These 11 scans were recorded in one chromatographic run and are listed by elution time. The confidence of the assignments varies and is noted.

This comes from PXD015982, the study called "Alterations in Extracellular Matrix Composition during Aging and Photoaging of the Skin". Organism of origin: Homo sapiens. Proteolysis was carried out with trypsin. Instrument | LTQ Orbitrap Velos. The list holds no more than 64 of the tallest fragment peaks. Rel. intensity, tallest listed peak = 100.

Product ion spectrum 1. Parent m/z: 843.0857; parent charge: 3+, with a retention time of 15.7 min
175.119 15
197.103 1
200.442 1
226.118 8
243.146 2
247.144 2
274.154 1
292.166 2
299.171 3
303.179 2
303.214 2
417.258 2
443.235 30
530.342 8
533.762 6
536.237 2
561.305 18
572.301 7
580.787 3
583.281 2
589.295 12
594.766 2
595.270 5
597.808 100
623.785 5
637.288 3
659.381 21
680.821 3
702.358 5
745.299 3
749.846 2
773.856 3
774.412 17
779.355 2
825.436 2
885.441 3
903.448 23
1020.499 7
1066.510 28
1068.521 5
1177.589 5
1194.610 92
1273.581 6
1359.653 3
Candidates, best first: none found

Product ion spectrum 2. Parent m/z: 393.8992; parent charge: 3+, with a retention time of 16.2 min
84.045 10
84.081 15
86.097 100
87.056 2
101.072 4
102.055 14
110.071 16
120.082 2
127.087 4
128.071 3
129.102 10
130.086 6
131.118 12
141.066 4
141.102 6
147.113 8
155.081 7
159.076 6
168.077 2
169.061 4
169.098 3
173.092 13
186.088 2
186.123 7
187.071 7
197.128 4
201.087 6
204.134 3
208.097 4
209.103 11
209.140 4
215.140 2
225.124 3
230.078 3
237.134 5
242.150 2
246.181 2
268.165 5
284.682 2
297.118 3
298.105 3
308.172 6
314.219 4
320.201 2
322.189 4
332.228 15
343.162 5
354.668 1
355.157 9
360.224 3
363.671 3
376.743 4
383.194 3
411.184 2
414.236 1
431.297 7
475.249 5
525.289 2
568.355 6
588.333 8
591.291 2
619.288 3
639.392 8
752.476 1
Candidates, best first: {"LQGEIAHVK(+57.02)K": "75%"}
Ion assignments: imm. L/I = 86.097, imm. H = 110.071, imm. K-NH3 = 84.081, y2 = 332.228, imm. E = 102.055, internal AH = 209.103, imm. E-H2O = 84.045, y1-H2O = 129.102, y5 = 639.392, y1 = 147.113, internal GE = 187.071, y3 = 431.297, y4 = 568.355, internal AHV = 308.172, y1-NH3 = 130.086, internal GE-CO = 159.076, internal HV = 237.134, y2-H2O = 314.219, internal IAH = 322.189, y6^2+ = 376.743, internal HV-CO = 209.140, imm. Q = 101.072, internal GE-H2O = 169.061, b2-NH3 = 225.124, y4^2+ = 284.682, b4-NH3 = 411.184, internal QG = 186.088, b2 = 242.150, y5^2+ = 320.201, y9-NH3^2+ = 525.289, y6 = 752.476

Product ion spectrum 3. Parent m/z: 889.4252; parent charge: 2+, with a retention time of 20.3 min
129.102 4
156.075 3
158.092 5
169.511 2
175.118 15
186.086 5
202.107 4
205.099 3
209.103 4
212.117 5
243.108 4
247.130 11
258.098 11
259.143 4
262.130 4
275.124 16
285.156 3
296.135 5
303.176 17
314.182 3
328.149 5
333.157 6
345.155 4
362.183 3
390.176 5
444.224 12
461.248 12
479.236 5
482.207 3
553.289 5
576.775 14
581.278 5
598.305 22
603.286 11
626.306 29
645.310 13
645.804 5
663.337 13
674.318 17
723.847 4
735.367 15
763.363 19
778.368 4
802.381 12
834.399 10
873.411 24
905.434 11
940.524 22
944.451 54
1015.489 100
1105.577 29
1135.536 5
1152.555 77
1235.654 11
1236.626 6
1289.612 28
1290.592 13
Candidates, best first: none found

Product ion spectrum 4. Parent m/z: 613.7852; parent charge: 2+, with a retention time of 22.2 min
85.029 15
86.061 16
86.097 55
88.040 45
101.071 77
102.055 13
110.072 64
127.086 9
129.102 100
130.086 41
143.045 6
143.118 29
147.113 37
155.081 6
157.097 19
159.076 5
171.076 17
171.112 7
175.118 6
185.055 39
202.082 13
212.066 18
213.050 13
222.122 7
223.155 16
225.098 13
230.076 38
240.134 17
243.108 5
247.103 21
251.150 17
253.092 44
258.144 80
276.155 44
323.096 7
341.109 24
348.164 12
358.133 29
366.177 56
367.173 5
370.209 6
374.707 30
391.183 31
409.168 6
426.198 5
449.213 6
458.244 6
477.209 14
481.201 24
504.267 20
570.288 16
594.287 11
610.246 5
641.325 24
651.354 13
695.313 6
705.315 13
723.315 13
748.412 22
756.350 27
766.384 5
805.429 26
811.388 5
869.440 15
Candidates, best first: {"NN(+0.98)QIDHIDEK": "55%", "N(+0.98)NQIDHIDEK": "45%"}
The peaks do not settle the modification site.
Ion assignments (top candidate): y1-H2O = 129.102, y2-H2O = 258.144, imm. Q = 101.071, imm. H = 110.072, internal IDH = 366.177, imm. L/I = 86.097, imm. D = 88.040, internal DH = 253.092, y2 = 276.155, y1-NH3 = 130.086, b2 = 230.076, y1 = 147.113, y3 = 391.183, b3 = 358.133, y6 = 756.350, y5 = 641.325, internal DHID = 481.201, b3-NH3 = 341.109, y4 = 504.267, b2-H2O = 212.066, internal HI = 251.150, internal HI-CO = 223.155, y7 = 869.440, imm. E = 102.055, internal DH-CO = 225.098, b2-NH3 = 213.050, b6 = 723.315, a2 = 202.082, a6 = 695.313

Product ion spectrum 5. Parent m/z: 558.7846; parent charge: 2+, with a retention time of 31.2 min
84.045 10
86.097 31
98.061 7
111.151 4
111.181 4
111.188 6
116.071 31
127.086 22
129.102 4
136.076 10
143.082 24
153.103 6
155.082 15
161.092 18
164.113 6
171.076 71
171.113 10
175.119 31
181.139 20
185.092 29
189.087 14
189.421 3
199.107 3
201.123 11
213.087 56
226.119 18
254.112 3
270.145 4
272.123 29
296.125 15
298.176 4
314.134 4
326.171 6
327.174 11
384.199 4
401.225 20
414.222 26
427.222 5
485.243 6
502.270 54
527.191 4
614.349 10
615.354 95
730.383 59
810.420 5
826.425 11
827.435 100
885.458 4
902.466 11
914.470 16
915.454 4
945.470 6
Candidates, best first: {"STTPDITGYR(+6.02)": "99%"}
Molecular formula: C41[13C]6H75N13O18; Share of listed intensity explained: 72%; Bonds covered: 7 of 9
Ion assignments: y7 = 827.435, y5 = 615.354, b2-H2O = 171.076, y6 = 730.383, internal PD = 213.087, y4 = 502.270, imm. L/I = 86.097, internal PD-CO = 185.092, b3-H2O = 272.123, y7^2+ = 414.222, y1 = 181.139, y3 = 401.225, a2 = 161.092, internal TPD-H2O = 296.125, b2 = 189.087, y2-NH3 = 327.174, internal TP-CO = 171.113, imm. Y = 136.076, internal PDI = 326.171, y1-NH3 = 164.113, y4-NH3 = 485.243, internal TPDI = 427.222, internal TPD = 314.134, y3-NH3 = 384.199, internal TP = 199.107

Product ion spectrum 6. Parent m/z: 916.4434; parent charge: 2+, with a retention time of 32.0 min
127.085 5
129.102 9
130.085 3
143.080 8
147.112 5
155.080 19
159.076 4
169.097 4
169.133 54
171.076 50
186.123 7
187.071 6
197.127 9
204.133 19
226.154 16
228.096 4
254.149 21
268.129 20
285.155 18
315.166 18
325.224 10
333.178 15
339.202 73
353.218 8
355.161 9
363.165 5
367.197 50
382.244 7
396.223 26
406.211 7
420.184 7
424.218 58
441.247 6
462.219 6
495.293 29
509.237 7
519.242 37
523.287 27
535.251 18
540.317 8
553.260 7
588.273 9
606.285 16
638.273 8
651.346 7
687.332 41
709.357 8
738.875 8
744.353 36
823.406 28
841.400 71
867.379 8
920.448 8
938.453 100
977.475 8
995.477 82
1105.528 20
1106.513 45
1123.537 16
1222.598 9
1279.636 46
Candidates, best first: {"GEP(+15.99)GPVGVQGPPGPAGEEGK": "65%"}
Ion assignments: y10 = 938.453, y11 = 995.477, y9 = 841.400, internal P(+15.99)GPVG = 424.218, internal PV-CO = 169.133, internal P(+15.99)G = 171.076, internal P(+15.99)GPV = 367.197, y14 = 1279.636, y12-NH3 = 1106.513, y7 = 687.332, y5 = 519.242, y8 = 744.353, y18^2+ = 823.406, internal P(+15.99)GPVGV = 523.287, internal GPV = 254.149, y12-H2O = 1105.528, internal P(+15.99)GP = 268.129, internal GP = 155.080, y2 = 204.133, internal GVQ = 285.155, y3-H2O = 315.166, b6-H2O = 535.251, y12 = 1123.537, y3 = 333.178, y13 = 1222.598, internal PV = 197.127, y1-H2O = 129.102, internal PAGE = 355.161, internal P(+15.99)G-CO = 143.080, y11-H2O = 977.475, internal PVGV = 353.218, b8 = 709.357, y10-H2O = 920.448, b6 = 553.260, internal PGPAGE = 509.237, y2-H2O = 186.123, y4 = 462.219, b2 = 187.071, internal GP-CO = 127.085, y1 = 147.112, a2 = 159.076, internal PA = 169.097, y1-NH3 = 130.085

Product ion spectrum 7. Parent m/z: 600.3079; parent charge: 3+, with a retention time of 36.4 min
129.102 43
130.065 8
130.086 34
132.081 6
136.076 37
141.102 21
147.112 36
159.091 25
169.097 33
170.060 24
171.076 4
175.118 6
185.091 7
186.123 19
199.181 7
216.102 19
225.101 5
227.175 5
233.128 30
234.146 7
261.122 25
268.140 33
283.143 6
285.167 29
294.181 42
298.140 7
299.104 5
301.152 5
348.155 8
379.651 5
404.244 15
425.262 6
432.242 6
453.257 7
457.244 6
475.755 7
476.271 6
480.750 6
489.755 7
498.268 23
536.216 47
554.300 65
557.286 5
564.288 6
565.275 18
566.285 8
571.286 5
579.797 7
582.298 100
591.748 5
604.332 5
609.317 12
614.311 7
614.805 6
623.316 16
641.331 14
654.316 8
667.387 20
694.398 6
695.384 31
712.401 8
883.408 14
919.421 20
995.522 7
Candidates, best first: {"QRPAEIK(+57.02)DYSPYFK": "75%"}
Ion assignments: b5 = 582.298, y4 = 554.300, y1-H2O = 129.102, y2 = 294.181, imm. Y = 136.076, y1 = 147.112, y1-NH3 = 130.086, b2-NH3 = 268.140, internal PA = 169.097, b6 = 695.384, internal PY-CO = 233.128, b2 = 285.167, internal PY = 261.122, b8^2+ = 498.268, internal PA-CO = 141.102, y7 = 919.421, a6 = 667.387, b5-NH3 = 565.275, b10^2+ = 623.316, y5 = 641.331, y9^2+ = 609.317, internal YSP = 348.155, b8 = 995.522, b8-NH3^2+ = 489.755, b10-H2O^2+ = 614.311, b4 = 453.257, b9^2+ = 579.797, internal PAE = 298.140, internal SP = 185.091, y3 = 457.244, b7-NH3^2+ = 432.242, b10-NH3^2+ = 614.805, b5-NH3^2+ = 283.143, b5-H2O = 564.288, a4 = 425.262, b9-NH3^2+ = 571.286, internal K(+57.02)D = 301.152

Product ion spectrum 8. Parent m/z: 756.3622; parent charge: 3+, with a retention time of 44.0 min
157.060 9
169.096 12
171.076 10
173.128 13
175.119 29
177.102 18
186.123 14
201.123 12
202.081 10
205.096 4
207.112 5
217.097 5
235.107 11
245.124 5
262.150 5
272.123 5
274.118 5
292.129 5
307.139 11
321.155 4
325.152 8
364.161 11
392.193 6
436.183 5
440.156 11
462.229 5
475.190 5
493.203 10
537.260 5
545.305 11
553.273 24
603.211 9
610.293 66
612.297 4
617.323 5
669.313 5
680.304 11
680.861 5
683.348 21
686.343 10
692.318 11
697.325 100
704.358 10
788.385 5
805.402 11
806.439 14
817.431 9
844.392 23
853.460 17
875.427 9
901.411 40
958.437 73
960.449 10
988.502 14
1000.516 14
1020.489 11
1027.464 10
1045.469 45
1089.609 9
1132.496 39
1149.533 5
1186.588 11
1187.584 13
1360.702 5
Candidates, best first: {"ISSSK(+57.02)GSLGGGFSSGGFSGGSFSR": "65%"}
Ion assignments: y7 = 697.325, y10 = 958.437, y6 = 610.293, y11 = 1045.469, y9 = 901.411, y12 = 1132.496, y1 = 175.119, y5 = 553.273, y8 = 844.392, internal GF-CO = 177.102, b11 = 988.502, a2 = 173.128, b2 = 201.123, y7-NH3 = 680.304, internal FS = 235.107, b7-H2O = 686.343, b7 = 704.358, y11-H2O = 1027.464, internal SGG = 202.081, b8 = 817.431, y3-NH3 = 392.193, y2-NH3 = 245.124, internal GFS-H2O = 274.118, internal FS-CO = 207.112, b6 = 617.323, internal GFS = 292.129, y2 = 262.150, internal FS-H2O = 217.097, internal GF = 205.096

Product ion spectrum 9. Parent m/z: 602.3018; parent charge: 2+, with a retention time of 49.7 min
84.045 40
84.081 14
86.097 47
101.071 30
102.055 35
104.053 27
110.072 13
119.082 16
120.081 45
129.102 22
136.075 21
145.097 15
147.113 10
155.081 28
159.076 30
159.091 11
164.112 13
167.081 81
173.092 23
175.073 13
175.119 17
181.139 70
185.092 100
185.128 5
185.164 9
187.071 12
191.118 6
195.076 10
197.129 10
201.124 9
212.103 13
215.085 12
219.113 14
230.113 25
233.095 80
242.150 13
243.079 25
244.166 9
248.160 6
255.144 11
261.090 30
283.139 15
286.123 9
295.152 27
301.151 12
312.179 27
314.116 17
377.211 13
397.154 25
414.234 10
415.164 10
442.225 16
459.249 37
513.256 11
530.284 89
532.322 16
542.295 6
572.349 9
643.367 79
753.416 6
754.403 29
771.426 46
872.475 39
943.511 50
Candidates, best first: {"EMATQLAFMR(+6.02)": "99%"}
Molecular formula: C45[13C]6H84N14O15S2; Share of listed intensity explained: 68%; Bonds covered: 8 of 9
Ion assignments: y4 = 530.284, a2 = 233.095, y5 = 643.367, y1 = 181.139, y8 = 943.511, imm. L/I = 86.097, y6 = 771.426, imm. F = 120.081, imm. E-H2O = 84.045, y7 = 872.475, y3 = 459.249, a1 = 102.055, b2 = 261.090, imm. Q = 101.071, y6-NH3 = 754.403, internal AT-H2O = 155.081, y2-NH3 = 295.152, imm. M = 104.053, y2 = 312.179, internal TQ = 230.113, b2-H2O = 243.079, internal AT = 173.092, b3-H2O = 314.116, y3-NH3 = 442.225, internal ATQ-H2O = 283.139, internal AT-CO = 145.097, internal AF = 219.113, internal QL = 242.150, y1-NH3 = 164.112, internal TQ-H2O = 212.103, internal ATQ = 301.151, y4-NH3 = 513.256, internal ATQL = 414.234, b4-H2O = 415.164, internal AF-CO = 191.118, internal LA = 185.128

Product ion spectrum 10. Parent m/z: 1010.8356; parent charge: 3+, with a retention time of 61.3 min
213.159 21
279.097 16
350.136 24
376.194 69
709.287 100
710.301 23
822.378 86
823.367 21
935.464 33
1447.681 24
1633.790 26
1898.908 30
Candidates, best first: {"VLYDAEISQIHQSVTD(-18.01)TNVILSMDNSR": "20%", "VLYDAEISQIHQSVT(-18.01)DTNVILSMDNSR": "10%", "VLYDAEISQIHQSVTDT(-18.01)NVILSMDNSR": "10%"}
The peaks do not settle the modification site.
Ion assignments (top candidate): y6 = 709.287, y7 = 822.378, y3 = 376.194, y8 = 935.464, y17 = 1898.908, y15 = 1633.790, internal YDA = 350.136, y13 = 1447.681, b2 = 213.159, internal YD = 279.097

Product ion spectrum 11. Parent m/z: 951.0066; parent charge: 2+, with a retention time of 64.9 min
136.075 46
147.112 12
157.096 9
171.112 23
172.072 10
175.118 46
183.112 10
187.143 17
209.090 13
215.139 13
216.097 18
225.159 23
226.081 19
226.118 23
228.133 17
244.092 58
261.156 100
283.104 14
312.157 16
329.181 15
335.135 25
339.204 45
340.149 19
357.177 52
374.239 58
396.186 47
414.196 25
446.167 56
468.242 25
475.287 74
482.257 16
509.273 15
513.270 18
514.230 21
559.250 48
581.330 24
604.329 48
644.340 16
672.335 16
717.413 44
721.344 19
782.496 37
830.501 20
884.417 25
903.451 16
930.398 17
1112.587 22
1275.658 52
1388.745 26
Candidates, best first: {"VGLNELYN(-17.03)GQILETIGGK": "45%", "VGLNELYNGQ(-17.03)ILETIGGK": "30%"}
The peaks do not settle the modification site.
Ion assignments (top candidate): y3 = 261.156, y5 = 475.287, y4 = 374.239, internal YN(-17.03)GQ = 446.167, y12 = 1275.658, internal LNE = 357.177, y6 = 604.329, internal N(-17.03)GQI = 396.186, imm. Y = 136.075, y7 = 717.413, y13 = 1388.745, internal GLNE = 414.196, y11 = 1112.587, y8 = 830.501, b5 = 513.270, internal IGG = 228.133, internal TIGG = 329.181, internal N(-17.03)GQ = 283.104, y1 = 147.112, b2 = 157.096